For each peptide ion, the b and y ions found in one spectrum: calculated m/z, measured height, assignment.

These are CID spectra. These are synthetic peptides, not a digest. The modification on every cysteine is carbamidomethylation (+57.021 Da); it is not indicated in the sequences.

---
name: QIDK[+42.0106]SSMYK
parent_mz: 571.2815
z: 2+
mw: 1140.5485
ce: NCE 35
productMz: [242.150, 310.176, 357.177, 393.197, 441.217, 450.710, 498.229, 507.252, 527.282, 528.249, 614.314, 615.281, 785.386, 832.387, 900.413, 995.450, 1013.497]
rel_int: [90, 290, 190, 110, 150, 360, 10, 30, 30, 380, 20, 999, 110, 20, 440, 90, 50]
ion: ["b2+", "y2+", "b3+", "y6++", "y3+", "y7++", "b8++", "y8++", "b4+", "y4+", "b5+", "y5+", "y6+", "b7+", "y7+", "b8+", "y8+"]

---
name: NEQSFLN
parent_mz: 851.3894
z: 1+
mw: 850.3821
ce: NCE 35
productMz: [372.151, 459.183, 480.245, 606.252, 608.304, 719.336, 737.346]
rel_int: [180, 170, 30, 370, 140, 999, 30]
ion: ["b3+", "b4+", "y4+", "b5+", "y5+", "b6+", "y6+"]

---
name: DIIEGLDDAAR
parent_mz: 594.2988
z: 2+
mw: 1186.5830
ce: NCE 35
productMz: [175.119, 229.118, 246.156, 317.193, 342.202, 359.180, 423.701, 432.220, 471.245, 480.243, 528.266, 536.785, 547.247, 641.350, 660.331, 717.353, 756.377, 846.395, 871.404, 942.441, 959.479, 1013.479]
rel_int: [50, 280, 50, 50, 260, 20, 40, 130, 410, 929, 150, 70, 480, 260, 180, 999, 100, 899, 50, 80, 420, 230]
ion: ["y1+", "b2+", "y2+", "y3+", "b3+", "y7++", "y8++", "y4+", "b4+", "y9++", "b5+", "y10++", "y5+", "b6+", "y6+", "y7+", "b7+", "y8+", "b8+", "b9+", "y9+", "b10+"]

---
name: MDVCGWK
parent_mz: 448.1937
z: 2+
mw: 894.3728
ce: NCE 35
productMz: [147.113, 247.075, 325.160, 333.192, 346.143, 390.214, 506.174, 550.244, 563.195, 649.313, 749.275, 764.340]
rel_int: [50, 509, 50, 30, 150, 180, 70, 450, 20, 999, 90, 969]
ion: ["y1+", "b2+", "y5++", "y2+", "b3+", "y3+", "b4+", "y4+", "b5+", "y5+", "b6+", "y6+"]

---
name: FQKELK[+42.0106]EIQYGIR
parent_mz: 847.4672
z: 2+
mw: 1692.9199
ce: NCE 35
productMz: [276.134, 288.203, 345.224, 404.229, 508.288, 524.793, 533.272, 636.346, 646.356, 709.904, 749.430, 773.933, 816.461, 878.473, 945.504, 1048.579, 1058.588, 1161.663, 1186.647, 1290.705, 1349.710, 1406.731, 1418.800, 1519.816]
rel_int: [70, 10, 90, 30, 200, 10, 170, 300, 100, 999, 270, 20, 190, 450, 100, 450, 130, 440, 100, 430, 70, 10, 150, 60]
ion: ["b2+", "y2+", "y3+", "b3+", "y4+", "y8++", "b4+", "y5+", "b5+", "y11++", "y6+", "y12++", "b6+", "y7+", "b7+", "y8+", "b8+", "y9+", "b9+", "y10+", "b10+", "b11+", "y11+", "b12+"]

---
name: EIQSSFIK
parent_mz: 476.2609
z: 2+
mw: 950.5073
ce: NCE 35
productMz: [147.113, 243.134, 260.197, 355.198, 371.193, 407.265, 458.225, 494.297, 545.257, 581.329, 692.325, 709.388, 805.409]
rel_int: [71, 71, 153, 367, 31, 204, 999, 235, 20, 928, 71, 245, 20]
ion: ["y1+", "b2+", "y2+", "y6++", "b3+", "y3+", "b4+", "y4+", "b5+", "y5+", "b6+", "y6+", "b7+"]

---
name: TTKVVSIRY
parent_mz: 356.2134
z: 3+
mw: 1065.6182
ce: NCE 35
productMz: [166.102, 182.081, 203.103, 215.637, 226.137, 265.171, 269.653, 308.687, 319.187, 331.198, 338.182, 365.229, 430.266, 432.769, 443.279, 451.266, 483.293, 529.334, 538.298, 616.366, 637.367, 736.435]
rel_int: [12, 141, 129, 24, 118, 423, 447, 165, 94, 24, 740, 12, 165, 670, 188, 376, 588, 564, 999, 59, 35, 24]
ion: ["b3++", "y1+", "b2+", "b4++", "y3++", "b5++", "y4++", "b6++", "y5++", "b3+", "y2+", "b7++", "b4+", "y7++", "b8++", "y3+", "y8++", "b5+", "y4+", "b6+", "y5+", "y6+"]

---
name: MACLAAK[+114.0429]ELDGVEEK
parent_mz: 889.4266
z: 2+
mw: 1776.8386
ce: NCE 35
productMz: [276.155, 363.116, 405.198, 430.710, 459.724, 476.200, 504.266, 547.237, 561.288, 580.793, 609.286, 616.312, 618.274, 651.830, 676.315, 687.331, 708.372, 751.853, 788.388, 789.399, 816.374, 823.906, 860.412, 918.441, 989.454, 1102.538, 1160.579, 1217.565, 1231.616, 1274.587, 1302.654, 1373.655, 1415.738, 1502.698, 1575.768, 1631.740]
rel_int: [90, 280, 290, 10, 10, 100, 60, 210, 999, 10, 10, 30, 240, 40, 589, 10, 60, 20, 589, 480, 50, 130, 500, 779, 200, 320, 659, 619, 969, 50, 609, 480, 170, 180, 10, 120]
ion: ["y2+", "b3+", "y3+", "b7++", "y8++", "b4+", "y4+", "b5+", "y5+", "y9++", "b10++", "y10++", "b6+", "y11++", "y6+", "b12++", "y12++", "b13++", "y13++", "y7+", "b14++", "y14++", "b7+", "y8+", "b8+", "b9+", "y9+", "b10+", "y10+", "b11+", "y11+", "b12+", "y12+", "b13+", "y13+", "b14+"]

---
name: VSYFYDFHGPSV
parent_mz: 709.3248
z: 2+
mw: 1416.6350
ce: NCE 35
productMz: [302.171, 350.171, 359.193, 379.677, 461.209, 496.251, 497.239, 534.743, 558.743, 607.269, 616.275, 643.320, 650.785, 659.791, 660.303, 758.347, 775.330, 921.410, 922.398, 1059.457, 1068.479, 1116.479, 1231.542, 1300.563, 1318.574]
rel_int: [20, 90, 50, 20, 20, 110, 150, 30, 30, 90, 679, 280, 260, 100, 220, 589, 100, 999, 609, 70, 599, 40, 260, 20, 70]
ion: ["y3+", "b3+", "y4+", "y7++", "y8++", "y5+", "b4+", "y9++", "b9++", "b10++", "y10++", "y6+", "b11++", "y11++", "b5+", "y7+", "b6+", "y8+", "b7+", "b8+", "y9+", "b9+", "y10+", "b11+", "y11+"]

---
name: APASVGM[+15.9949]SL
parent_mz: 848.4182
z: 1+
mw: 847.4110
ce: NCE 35
productMz: [240.134, 327.166, 366.169, 423.191, 426.235, 483.256, 522.259, 609.291, 630.292, 680.328, 717.324, 777.381]
rel_int: [20, 160, 70, 280, 639, 350, 579, 989, 999, 360, 769, 500]
ion: ["b3+", "b4+", "y3+", "y4+", "b5+", "b6+", "y5+", "y6+", "b7+", "y7+", "b8+", "y8+"]

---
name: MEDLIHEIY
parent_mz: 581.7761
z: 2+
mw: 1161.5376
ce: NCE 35
productMz: [182.081, 261.090, 295.165, 376.117, 424.208, 434.697, 489.201, 491.239, 561.267, 602.285, 674.351, 739.344, 787.435, 868.387, 902.462, 981.471, 1031.504]
rel_int: [237, 144, 31, 103, 21, 196, 82, 556, 185, 62, 113, 62, 62, 206, 330, 999, 82]
ion: ["y1+", "b2+", "y2+", "b3+", "y3+", "b7++", "b4+", "b8++", "y4+", "b5+", "y5+", "b6+", "y6+", "b7+", "y7+", "b8+", "y8+"]

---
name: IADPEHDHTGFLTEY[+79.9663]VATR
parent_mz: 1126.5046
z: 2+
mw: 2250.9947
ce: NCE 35
productMz: [347.204, 446.272, 508.725, 663.310, 689.302, 737.840, 778.337, 818.344, 863.883, 903.872, 915.396, 919.392, 928.404, 976.931, 988.925, 1016.443, 1032.476, 1034.444, 1069.963, 1073.465, 1179.545, 1220.533, 1236.566, 1333.617, 1337.614, 1474.673, 1563.707, 1589.700, 1726.758]
rel_int: [20, 20, 20, 30, 100, 30, 160, 30, 130, 10, 70, 360, 539, 999, 20, 60, 120, 240, 70, 20, 40, 50, 130, 50, 90, 190, 20, 70, 10]
ion: ["y3+", "y4+", "b9++", "b6+", "y5+", "y12++", "b7+", "y6+", "y14++", "b15++", "b8+", "y7+", "y15++", "y16++", "b17++", "b9+", "y8+", "y17++", "y18++", "b10+", "y9+", "b11+", "y10+", "b12+", "y11+", "y12+", "b14+", "y13+", "y14+"]

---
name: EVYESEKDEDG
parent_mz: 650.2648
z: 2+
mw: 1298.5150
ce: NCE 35
productMz: [191.066, 229.118, 320.109, 390.156, 392.182, 433.201, 435.136, 454.678, 490.714, 521.224, 536.209, 555.235, 563.231, 585.743, 608.256, 612.749, 692.273, 737.299, 779.305, 865.394, 908.348, 980.421, 1071.411, 1109.463, 1170.480]
rel_int: [60, 60, 20, 10, 40, 20, 50, 30, 20, 110, 290, 130, 420, 100, 100, 999, 150, 80, 639, 60, 280, 70, 480, 330, 30]
ion: ["y2+", "b2+", "y3+", "y7++", "b3+", "b7++", "y4+", "y8++", "b8++", "b4+", "y9++", "b9++", "y5+", "y10++", "b5+", "b10++", "y6+", "b6+", "y7+", "b7+", "y8+", "b8+", "y9+", "b9+", "y10+"]

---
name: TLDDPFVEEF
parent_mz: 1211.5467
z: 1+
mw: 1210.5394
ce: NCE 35
productMz: [424.171, 445.193, 523.240, 542.246, 670.308, 689.314, 767.361, 788.383, 882.388, 917.425, 997.415, 1046.468]
rel_int: [20, 80, 60, 90, 150, 300, 749, 999, 250, 699, 90, 799]
ion: ["y3+", "b4+", "y4+", "b5+", "y5+", "b6+", "y6+", "b7+", "y7+", "b8+", "y8+", "b9+"]